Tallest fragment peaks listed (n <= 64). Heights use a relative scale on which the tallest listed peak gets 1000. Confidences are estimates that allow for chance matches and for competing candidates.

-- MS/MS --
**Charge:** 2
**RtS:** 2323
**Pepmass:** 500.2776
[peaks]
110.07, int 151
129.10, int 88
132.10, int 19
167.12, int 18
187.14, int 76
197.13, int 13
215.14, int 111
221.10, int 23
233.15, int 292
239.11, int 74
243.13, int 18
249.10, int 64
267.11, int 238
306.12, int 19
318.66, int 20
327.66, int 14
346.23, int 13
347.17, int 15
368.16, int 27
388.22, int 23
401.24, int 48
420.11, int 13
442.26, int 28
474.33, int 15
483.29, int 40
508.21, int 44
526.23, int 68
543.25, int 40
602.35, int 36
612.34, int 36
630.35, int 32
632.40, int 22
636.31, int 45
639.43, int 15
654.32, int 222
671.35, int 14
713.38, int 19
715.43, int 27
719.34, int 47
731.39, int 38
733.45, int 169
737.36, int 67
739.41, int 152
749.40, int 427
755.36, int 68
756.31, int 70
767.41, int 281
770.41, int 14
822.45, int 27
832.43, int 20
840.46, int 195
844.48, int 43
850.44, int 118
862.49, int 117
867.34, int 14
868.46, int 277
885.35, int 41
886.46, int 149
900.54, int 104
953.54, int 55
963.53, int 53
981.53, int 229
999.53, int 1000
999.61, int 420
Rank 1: HETGTKITI
ID confidence: near certain
Other contenders: nothing close
Calculated monoisotopic mass: 998.5397 Da
Precursor error: +1.0 ppm
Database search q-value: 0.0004
Organism: Homo sapiens
Observed mass: 998.541 Da
Residues whose order the peaks leave open: G4-T5
Assigned peaks:
110.07	imm H
132.10	y1
215.14	y2-H2O
233.15	y2
239.11	a2
249.10	b2-H2O
267.11	b2
318.66	b6-H2O^2+
327.66	b6^2+
346.23	y3
368.16	b3
388.22	int(TGTK)
474.33	y4
508.21	b5-H2O
526.23	b5
632.40	y6
636.31	b6-H2O
654.32	b6
715.43	y7-H2O
733.45	y7
739.41	a7
749.40	b7-H2O
767.41	b7
840.46	a8
844.48	y8-H2O
850.44	b8-H2O
862.49	y8
868.46	b8

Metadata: Organism(s): Homo sapiens. Conditions of this sample: material: primary tumor tissue (colon); clinical group: colorectal adenocarcinoma; extract: HLA class I peptides (W6/32 immunoprecipitation). Digestion: none; peptides measured without protease treatment. Spectrometer: Orbitrap Ascend.